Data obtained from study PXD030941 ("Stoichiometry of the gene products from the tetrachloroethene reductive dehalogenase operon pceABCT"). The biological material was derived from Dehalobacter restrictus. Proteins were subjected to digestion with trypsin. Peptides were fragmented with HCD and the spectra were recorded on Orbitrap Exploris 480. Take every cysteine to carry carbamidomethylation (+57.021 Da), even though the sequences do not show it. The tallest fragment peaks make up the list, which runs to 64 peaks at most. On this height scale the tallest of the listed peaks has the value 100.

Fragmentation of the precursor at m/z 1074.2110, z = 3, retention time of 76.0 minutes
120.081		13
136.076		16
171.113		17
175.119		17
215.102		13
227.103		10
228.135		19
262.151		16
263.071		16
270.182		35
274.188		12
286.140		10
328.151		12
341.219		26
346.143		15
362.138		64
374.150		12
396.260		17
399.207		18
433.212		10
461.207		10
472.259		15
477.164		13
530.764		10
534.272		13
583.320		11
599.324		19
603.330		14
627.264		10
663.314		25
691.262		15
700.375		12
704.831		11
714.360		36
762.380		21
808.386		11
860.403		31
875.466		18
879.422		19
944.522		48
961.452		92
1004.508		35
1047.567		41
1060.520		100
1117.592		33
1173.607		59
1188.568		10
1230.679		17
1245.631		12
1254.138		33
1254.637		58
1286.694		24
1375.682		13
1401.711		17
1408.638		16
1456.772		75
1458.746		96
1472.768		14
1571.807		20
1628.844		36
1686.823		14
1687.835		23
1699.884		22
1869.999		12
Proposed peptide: LGVAMGGQPETFYGLAGIGDLIVTCTSLHSR
P(correct): 99%
PTMs: only the fixed ones
Chemical formula: C141H226N38O44S2
Share of listed intensity explained: 58%
Bonds covered: 22 of 30
Protein's organism: Dehalobacter restrictus
Stretches of unproven order: L1-G2, G6-Q8, P9-F12, G14-L15, S27-L28
Fragment matches:
120.081		13 (immonium F)
136.076		16 (immonium Y)
171.113		17 (b2)
175.119		17 (y1)
215.102		13 (unassigned)
227.103		10 (int(PE))
228.135		19 (int(GVA))
262.151		16 (y2)
263.071		16 (unassigned)
270.182		35 (b3)
274.188		12 (unassigned)
286.140		10 (int(IGD))
328.151		12 (int(PET))
341.219		26 (b4)
346.143		15 (unassigned)
362.138		64 (unassigned)
374.150		12 (int(MGGQ))
396.260		17 (unassigned)
399.207		18 (y3)
433.212		10 (unassigned)
461.207		10 (unassigned)
472.259		15 (b5)
477.164		13 (unassigned)
530.764		10 (y9^2+)
534.272		13 (unassigned)
583.320		11 (unassigned)
599.324		19 (y5)
603.330		14 (unassigned)
627.264		10 (unassigned)
663.314		25 (unassigned)
691.262		15 (unassigned)
700.375		12 (y6)
704.831		11 (unassigned)
714.360		36 (b8)
762.380		21 (unassigned)
808.386		11 (unassigned)
860.403		31 (y7)
875.466		18 (unassigned)
879.422		19 (unassigned)
944.522		48 (unassigned)
961.452		92 (y8)
1004.508		35 (unassigned)
1047.567		41 (unassigned)
1060.520		100 (y9)
1117.592		33 (unassigned)
1173.607		59 (y10)
1188.568		10 (b12)
1230.679		17 (unassigned)
1245.631		12 (y23-17^2+)
1254.138		33 (y23^2+)
1254.637		58 (y23^2+ M+1)
1286.694		24 (y11)
1375.682		13 (unassigned)
1401.711		17 (y12)
1408.638		16 (unassigned)
1456.772		75 (unassigned)
1458.746		96 (y13)
1472.768		14 (unassigned)
1571.807		20 (y14)
1628.844		36 (y15)
1686.823		14 (unassigned)
1687.835		23 (unassigned)
1699.884		22 (y16)
1869.999		12 (y18)
Likely also present: VDM[+15.9949]VDDPELLELVEMEVR (2+, m/z 1074.02): b2 215.10, y2 274.19, b3 362.14, b4 461.21, y4 534.27, y5 663.31, b6 691.26, y6 762.38, y7 875.47, y8 1004.51, y9 1117.59, y10 1230.68, y12 1456.77, y14 1686.82